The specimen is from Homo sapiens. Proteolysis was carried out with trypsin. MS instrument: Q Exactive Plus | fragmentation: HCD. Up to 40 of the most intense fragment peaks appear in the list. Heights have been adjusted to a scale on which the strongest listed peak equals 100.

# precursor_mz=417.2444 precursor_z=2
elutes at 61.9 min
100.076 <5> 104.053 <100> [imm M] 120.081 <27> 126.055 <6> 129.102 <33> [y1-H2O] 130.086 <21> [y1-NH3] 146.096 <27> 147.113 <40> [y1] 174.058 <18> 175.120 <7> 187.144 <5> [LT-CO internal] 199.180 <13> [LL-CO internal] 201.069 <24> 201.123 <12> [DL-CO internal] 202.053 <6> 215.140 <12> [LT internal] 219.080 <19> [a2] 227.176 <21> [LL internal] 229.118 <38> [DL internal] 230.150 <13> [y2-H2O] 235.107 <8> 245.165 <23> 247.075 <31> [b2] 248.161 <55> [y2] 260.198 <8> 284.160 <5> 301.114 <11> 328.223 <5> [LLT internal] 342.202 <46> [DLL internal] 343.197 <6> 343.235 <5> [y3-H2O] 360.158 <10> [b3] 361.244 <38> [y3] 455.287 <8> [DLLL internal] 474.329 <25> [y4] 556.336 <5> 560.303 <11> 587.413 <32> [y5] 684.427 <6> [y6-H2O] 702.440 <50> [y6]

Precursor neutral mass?
From (m/z − 1.00728) × 2 we get 832.474 Da.

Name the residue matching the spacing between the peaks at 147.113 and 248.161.
The gap amounts to 101.048; the matching residue is threonine (T) at residue mass 101.048.

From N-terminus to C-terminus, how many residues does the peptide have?
Residues: 7.

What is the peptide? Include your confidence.
  MDLLLTK (prob. 99%)

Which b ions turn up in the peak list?
b2 and b3.

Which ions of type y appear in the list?
y1, y2, y3, y4, y5 and y6.

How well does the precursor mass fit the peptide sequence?
The deviation from the calculated m/z of 417.2437 is +1.7 ppm.

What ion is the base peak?
Identity of m/z 104.053: imm M - the immonium ion of methionine.